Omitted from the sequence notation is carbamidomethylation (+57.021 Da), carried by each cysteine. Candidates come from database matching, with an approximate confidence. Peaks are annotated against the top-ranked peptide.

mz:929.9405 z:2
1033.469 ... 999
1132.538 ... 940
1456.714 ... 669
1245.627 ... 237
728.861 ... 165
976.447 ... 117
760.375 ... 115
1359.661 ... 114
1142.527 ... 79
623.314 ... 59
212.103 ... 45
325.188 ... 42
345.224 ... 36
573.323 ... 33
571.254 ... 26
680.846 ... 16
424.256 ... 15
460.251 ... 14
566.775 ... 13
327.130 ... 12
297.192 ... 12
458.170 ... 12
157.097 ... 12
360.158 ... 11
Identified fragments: y3 +VAR (345.22); y4 +D (460.25); y5 +Y (623.31); y6 +H (760.38); y8 +SE (976.45); y9 +G (1033.47); y10 +V (1132.54); y10++ (566.78); y11 +I (1245.63); y12 +N (1359.66); y13 +P (1456.71); y13++ (728.86); b1 +[Carbamyl]-I (157.10); PN internal (212.10); PNI internal (325.19); DPN internal (327.13); PNIV internal (424.26); MDPN internal (458.17)
Best hit: [Carbamyl]-IMDPNIVGSEHYDVAR [0.85]
Chemical formula: C79H123N23O27S
Calculated mass: 1857.8679 Da
Intensity explained: 95%
Backbone bonds with an ion: 11 of 15
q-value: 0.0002
Species: Homo sapiens
Neutral mass: 1857.866 Da
Order not fixed by the main ion series: M2-D3, S9-E10, V14-R16

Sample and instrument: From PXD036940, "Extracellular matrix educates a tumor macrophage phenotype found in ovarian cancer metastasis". Sample source (organism): Homo sapiens. Proteolytic enzyme: trypsin. Instrument: Q Exactive.